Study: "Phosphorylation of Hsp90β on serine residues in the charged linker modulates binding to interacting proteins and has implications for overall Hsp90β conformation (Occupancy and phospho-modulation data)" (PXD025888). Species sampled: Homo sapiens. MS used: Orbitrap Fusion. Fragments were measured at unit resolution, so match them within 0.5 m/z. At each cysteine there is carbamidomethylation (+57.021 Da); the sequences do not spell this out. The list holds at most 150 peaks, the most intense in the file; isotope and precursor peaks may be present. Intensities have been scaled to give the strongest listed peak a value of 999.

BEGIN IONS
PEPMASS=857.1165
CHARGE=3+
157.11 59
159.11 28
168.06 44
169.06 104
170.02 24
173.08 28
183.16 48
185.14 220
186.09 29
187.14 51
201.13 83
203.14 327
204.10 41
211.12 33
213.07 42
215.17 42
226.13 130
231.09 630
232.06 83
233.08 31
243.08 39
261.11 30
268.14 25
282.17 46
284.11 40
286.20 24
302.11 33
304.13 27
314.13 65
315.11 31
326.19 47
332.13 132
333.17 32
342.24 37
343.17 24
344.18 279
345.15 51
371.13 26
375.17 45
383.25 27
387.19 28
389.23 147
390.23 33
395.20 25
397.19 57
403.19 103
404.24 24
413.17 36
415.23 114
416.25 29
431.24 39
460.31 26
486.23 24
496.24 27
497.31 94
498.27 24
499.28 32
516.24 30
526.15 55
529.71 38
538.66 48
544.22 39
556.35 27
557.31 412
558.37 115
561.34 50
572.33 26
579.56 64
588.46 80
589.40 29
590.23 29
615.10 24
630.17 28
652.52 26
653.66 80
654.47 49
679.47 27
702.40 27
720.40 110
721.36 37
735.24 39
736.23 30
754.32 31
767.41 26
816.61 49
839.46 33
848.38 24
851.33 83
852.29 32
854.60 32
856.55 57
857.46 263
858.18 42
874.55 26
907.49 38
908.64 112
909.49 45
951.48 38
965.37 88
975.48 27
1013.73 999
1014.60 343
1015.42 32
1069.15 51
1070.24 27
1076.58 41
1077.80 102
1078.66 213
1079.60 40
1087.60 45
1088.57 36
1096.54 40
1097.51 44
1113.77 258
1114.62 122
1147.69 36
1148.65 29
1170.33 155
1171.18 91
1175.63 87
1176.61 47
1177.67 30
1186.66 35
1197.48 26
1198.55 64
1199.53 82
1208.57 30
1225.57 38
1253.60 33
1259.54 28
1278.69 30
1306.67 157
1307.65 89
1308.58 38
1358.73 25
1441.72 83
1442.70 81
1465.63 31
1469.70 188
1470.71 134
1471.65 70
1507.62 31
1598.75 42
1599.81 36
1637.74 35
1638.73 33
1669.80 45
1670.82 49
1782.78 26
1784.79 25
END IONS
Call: TELAEPIAIR(+10.01)PTSETVMYPAYAK(+8.01)
Certainty: 0.99
Close rivals: none close
Modified residues: a heavy SILAC label on R10 and a heavy SILAC label on K23 | Chemical formula: C103[13C]12H183N21[15N]6O36S | Error: +0.5 ppm | Explained intensity: 40% | Protein: Bifunctional glutamate/proline--tRNA ligase (EPRS1, P07814) | Position in protein: 1110-1132 | Organism: Homo sapiens | Neutral mass: 2568.328 Da
Annotated peaks: 226.13 -> y2, 389.23 -> y3, 460.31 -> y4, 557.31 -> y5, 720.40 -> y6, 1465.63 -> y13, 908.64 -> y16^2, 965.37 -> y17^2, 1013.73 -> y18^2, 1113.77 -> y20^2, 1170.33 -> y21^2, 231.09 -> b2, 344.18 -> b3, 415.23 -> b4, 544.22 -> b5, 754.32 -> b7, 702.40 -> y6-18, 213.07 -> b2-18, 326.19 -> b3-18, 397.19 -> b4-18, 1087.60 -> b10-17, 203.14 -> a2, 1199.53 -> b22-18^2 or b22-17^2, 390.23 -> y3 M+1, 416.25 -> b4 M+1, 558.37 -> y5 M+1, 721.36 -> y6 M+1, 1088.57 -> b10-17 M+1